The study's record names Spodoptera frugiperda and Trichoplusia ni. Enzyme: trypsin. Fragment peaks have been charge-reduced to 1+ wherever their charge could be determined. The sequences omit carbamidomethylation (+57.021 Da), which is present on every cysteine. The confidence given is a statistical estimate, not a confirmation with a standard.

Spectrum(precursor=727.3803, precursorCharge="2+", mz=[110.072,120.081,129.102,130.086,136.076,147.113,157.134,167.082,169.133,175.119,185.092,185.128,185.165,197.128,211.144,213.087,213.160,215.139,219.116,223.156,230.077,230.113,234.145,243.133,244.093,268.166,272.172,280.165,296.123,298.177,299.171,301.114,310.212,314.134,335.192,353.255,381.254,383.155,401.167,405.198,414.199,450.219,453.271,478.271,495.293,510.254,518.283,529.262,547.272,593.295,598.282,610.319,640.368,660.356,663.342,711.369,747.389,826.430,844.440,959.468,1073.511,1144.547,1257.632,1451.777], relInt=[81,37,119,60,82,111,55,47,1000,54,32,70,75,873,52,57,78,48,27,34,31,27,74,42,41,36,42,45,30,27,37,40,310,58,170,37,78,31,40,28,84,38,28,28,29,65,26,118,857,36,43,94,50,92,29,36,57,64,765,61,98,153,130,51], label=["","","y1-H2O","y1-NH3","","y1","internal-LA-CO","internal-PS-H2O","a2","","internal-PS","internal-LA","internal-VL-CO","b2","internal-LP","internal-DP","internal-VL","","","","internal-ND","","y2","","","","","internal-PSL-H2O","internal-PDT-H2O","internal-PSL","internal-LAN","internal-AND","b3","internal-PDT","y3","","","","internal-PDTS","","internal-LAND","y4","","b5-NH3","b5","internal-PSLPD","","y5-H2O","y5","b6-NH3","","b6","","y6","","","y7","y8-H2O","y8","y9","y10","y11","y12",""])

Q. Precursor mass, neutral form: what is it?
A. 1452.746 Da, calculated as (m/z − 1.00728) × 2.

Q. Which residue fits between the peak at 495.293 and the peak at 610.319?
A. It works out to 115.026, which fits aspartate (D) (residue mass 115.027).

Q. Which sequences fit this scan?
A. PVLANDPSLPDTSK
Estimated probability: 0.99
Not ruled out: nothing close